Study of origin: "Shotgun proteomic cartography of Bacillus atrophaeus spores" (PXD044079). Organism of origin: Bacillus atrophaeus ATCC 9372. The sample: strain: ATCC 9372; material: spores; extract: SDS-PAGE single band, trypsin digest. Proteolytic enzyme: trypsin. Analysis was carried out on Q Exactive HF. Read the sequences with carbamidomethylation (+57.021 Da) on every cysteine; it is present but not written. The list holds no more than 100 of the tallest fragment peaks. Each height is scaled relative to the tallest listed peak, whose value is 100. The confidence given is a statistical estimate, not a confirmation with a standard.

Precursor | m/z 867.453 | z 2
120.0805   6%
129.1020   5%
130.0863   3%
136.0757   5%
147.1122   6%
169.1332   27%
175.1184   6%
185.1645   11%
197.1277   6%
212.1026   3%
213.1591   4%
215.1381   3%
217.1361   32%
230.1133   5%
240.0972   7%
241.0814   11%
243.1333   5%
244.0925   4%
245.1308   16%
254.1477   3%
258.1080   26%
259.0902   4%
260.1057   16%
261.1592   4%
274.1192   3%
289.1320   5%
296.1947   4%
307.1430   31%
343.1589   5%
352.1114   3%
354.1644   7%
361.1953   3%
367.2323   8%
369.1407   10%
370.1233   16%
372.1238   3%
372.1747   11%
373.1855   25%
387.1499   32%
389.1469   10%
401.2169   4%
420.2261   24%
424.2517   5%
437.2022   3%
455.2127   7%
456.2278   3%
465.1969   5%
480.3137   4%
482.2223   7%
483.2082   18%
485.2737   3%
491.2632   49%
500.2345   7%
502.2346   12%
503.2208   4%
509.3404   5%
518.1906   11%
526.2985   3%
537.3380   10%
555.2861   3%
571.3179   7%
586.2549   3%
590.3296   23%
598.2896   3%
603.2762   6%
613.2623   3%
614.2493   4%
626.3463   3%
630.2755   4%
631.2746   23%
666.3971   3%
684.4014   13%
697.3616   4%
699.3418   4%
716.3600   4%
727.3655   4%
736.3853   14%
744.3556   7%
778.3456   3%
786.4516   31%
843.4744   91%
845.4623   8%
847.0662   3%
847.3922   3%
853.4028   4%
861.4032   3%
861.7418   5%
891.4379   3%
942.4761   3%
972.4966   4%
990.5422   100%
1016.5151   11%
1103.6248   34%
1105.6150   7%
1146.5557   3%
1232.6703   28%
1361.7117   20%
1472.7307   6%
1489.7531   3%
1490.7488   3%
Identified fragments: 147.1122 -> y1 +K | 307.1430 -> y2 +C | 420.2261 -> y3 +L | 491.2632 -> y4 +A | 590.3296 -> y5 +V | 786.4516 -> y7 +PV | 843.4744 -> y8 +G | 990.5422 -> y9 +F | 1103.6248 -> y10 +I | 1232.6703 -> y11 +E | 1361.7117 -> y12 +E | 1489.7531 -> y13 +Q | 245.1308 -> b2 +LM | 373.1855 -> b3 +Q | 502.2346 -> b4 +E | 631.2746 -> b5 +E | 744.3556 -> b6 +I | 129.1020 -> y1-18 | 130.0863 -> y1-17 | 289.1320 -> y2-18 | 1472.7307 -> y13-17 | 736.3853 -> y13-18^2 | 613.2623 -> b5-18 | 614.2493 -> b5-17 | 217.1361 -> a2 | 603.2762 -> a5 | 716.3600 -> a6 | 169.1332 -> int. PV-28 | 197.1277 -> int. PV | 215.1381 -> int. EI-28 | 230.1133 -> int. QE-28 | 240.0972 -> int. QE-18 | 241.0814 -> int. EE-18 | 243.1333 -> int. EI | 254.1477 -> int. GPV | 258.1080 -> int. QE | 259.0902 -> int. EE | 260.1057 -> int. MQ | 261.1592 -> int. IF | 274.1192 -> int. LC | 296.1947 -> int. PVV | 354.1644 -> int. EEI-18 | 367.2323 -> int. PVVA | 369.1407 -> int. QEE-18 | 372.1747 -> int. EEI | 387.1499 -> int. QEE | 389.1469 -> int. MQE | 401.2169 -> int. FGPV | 480.3137 -> int. PVVAL | 500.2345 -> int. QEEI | 518.1906 -> int. MQEE | 120.0805 -> imm(F) | 1490.7488 -> y13 13C
Putative peptide: LMQEEIFGPVVALCK
Reliability: confident
Close rivals: none close
Modifications: only the fixed ones
Elemental formula: C78H128N18O22S2
Explained intensity: 77%
Cleavages seen: 12 of 14
Source protein: 1-pyrroline-5-carboxylate dehydrogenase (rocA, A0ABM5LUC8)
Residues: 412-426
Protein's organism: Bacillus atrophaeus
Neutral mass: 1732.891 Da
Residues whose order the peaks leave open: L1-M2, P9-V10